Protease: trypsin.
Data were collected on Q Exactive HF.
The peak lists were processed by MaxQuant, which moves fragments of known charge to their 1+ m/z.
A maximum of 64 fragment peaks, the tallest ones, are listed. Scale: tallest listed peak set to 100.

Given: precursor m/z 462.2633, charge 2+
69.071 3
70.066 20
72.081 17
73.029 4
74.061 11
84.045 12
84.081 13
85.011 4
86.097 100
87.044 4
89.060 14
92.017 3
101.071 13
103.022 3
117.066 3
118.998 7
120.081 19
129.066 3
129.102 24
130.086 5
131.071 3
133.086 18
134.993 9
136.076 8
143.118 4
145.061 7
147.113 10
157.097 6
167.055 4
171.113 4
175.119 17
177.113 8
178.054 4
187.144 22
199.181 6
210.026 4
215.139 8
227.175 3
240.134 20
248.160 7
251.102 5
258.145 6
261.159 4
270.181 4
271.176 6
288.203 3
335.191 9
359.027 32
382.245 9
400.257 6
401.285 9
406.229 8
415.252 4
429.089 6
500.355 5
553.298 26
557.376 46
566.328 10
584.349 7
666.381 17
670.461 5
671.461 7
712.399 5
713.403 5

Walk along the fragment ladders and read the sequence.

With a charge of 2+, the precursor at m/z 462.2633 amounts to 922.512 Da as a neutral molecule.

y ladder from the C-terminus, baseline water + proton = 19.018:
y1 147.113: +128.095 = K
y2 248.160: +101.047 = T
y3 335.191: +87.031 = S
y4 406.229: +71.038 = A
y5 553.298: +147.069 = F
y6 666.381: +113.083 = L/I
Last y -> MH+ (whole peptide): 257.14 = a gap (could be E + K, or R + T, in either order)

b series, reading in from the N-terminus, initial value a proton (1.007):
b ion 145.061: +144.054 = a gap (could be G + S, in either order)
b ion 258.145: +113.084 = L/I

Partial sequence: [144.054]LLFASTK. Each L may be isoleucine.

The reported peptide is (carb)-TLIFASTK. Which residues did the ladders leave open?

144.054: (carb)-T, 144.053 by calculation
Whole peptide: calculated 922.512 Da, measured 922.512.

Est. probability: 0.90
Ion assignments:
imm(T): 74.061
imm(K-17): 84.081
imm(L/I): 86.097
a1: 117.066
imm(F): 120.081
y1-18: 129.102
y1-17: 130.086
b1: 145.061
y1: 147.113
b2-18: 240.134
y2: 248.160
b2: 258.145
y3: 335.191
y4: 406.229
y5: 553.298
y6: 666.381